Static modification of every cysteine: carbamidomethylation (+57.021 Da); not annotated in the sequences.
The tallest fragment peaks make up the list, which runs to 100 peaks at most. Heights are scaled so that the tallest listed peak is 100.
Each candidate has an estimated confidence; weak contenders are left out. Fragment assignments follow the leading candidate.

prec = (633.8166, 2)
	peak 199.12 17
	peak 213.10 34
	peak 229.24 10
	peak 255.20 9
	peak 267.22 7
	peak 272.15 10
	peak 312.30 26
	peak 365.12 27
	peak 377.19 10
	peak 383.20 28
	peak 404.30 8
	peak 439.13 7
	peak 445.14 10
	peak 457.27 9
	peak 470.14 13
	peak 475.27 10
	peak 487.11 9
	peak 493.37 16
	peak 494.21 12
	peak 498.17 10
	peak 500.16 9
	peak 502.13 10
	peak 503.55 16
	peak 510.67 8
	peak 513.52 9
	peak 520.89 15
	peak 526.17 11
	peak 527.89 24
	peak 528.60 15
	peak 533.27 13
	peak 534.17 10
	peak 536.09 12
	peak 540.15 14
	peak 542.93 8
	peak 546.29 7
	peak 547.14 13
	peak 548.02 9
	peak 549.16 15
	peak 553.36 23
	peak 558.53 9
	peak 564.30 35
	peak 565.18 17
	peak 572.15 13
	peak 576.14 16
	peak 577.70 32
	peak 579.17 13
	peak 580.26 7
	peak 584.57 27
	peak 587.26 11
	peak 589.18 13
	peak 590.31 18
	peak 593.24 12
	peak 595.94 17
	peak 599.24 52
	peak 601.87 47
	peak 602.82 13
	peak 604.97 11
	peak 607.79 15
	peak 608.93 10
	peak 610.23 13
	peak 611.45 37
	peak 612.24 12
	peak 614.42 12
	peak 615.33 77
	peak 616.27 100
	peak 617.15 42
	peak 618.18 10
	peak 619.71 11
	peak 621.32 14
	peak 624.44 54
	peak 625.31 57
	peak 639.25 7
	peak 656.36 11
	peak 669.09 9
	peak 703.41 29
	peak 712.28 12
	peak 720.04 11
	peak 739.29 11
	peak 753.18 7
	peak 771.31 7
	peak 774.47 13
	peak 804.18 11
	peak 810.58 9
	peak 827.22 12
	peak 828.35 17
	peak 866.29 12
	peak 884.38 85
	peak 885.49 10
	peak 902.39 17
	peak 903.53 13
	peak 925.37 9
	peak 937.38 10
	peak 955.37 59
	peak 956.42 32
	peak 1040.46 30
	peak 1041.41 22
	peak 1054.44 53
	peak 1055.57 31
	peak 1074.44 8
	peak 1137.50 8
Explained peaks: {"213.10": "b2", "312.30": "b3", "383.20": "b4", "527.89": "y10^2", "593.24": "y5-18", "624.44": "p-18^2", "639.25": "b7-17", "656.36": "b7", "712.28": "y6", "827.22": "y7", "866.29": "y8-18", "884.38": "y8", "885.49": "y8 13C", "937.38": "y9-18", "955.37": "y9", "956.42": "y9 13C", "1054.44": "y10", "1055.57": "y10 13C"}
Assignment: VLVAGDTM(+31.99)DSVK
ID confidence: about even

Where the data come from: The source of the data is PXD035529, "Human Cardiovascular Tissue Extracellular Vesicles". Sample details: organism: Homo sapiens; material: aortic valve tissue extracellular vesicles. The proteins had been digested by trypsin. Instrument and fragmentation method: Orbitrap Fusion Lumos, CID. Fragments were measured at unit resolution, so match them within 0.5 m/z.